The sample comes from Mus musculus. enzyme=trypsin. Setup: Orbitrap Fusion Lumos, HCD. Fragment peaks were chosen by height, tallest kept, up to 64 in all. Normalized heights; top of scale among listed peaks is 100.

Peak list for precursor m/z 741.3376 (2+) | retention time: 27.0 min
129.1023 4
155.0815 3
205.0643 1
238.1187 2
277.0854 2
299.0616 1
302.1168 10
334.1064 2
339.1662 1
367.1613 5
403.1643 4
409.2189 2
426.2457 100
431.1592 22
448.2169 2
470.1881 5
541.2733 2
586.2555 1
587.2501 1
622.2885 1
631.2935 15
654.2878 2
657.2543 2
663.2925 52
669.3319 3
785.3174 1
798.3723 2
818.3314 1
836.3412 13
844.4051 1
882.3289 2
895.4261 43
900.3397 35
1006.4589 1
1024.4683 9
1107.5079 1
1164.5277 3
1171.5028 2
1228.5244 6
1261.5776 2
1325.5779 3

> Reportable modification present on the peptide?
Yes, it carries oxidation on M5.

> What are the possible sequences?
GVPGM[Oxidation]EPEQDPGPR
Match probability: 0.99

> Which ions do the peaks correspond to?
426.2457 y(4), 541.2733 y(5), 669.3319 y(6), 798.3723 y(7), 895.4261 y(8), 448.2169 y(8) 2+, 1024.4683 y(9), 1171.5028 y(10), 586.2555 y(10) 2+, 1228.5244 y(11), 1325.5779 y(12), 663.2925 y(12) 2+, 587.2501 b(6), 409.2189 y(4)-NH3, 1006.4589 y(9)-H2O, 1107.5079 y(10)-CH4SO, 1164.5277 y(11)-CH4SO, 1261.5776 y(12)-CH4SO, 631.2935 y(12)-CH4SO 2+, 654.2878 y(12)-H2O 2+, 129.1023 a(2), 155.0815 internal-PG, 205.0643 internal-GM[Oxidation], 277.0854 internal-M[Oxidation]E, 302.1168 internal-PGM[Oxidation], 334.1064 internal-GM[Oxidation]E, 367.1613 internal-DPGP, 431.1592 internal-PGM[Oxidation]E, 470.1881 internal-PEQD, 657.2543 internal-PGM[Oxidation]EPE

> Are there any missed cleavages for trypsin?
None were missed.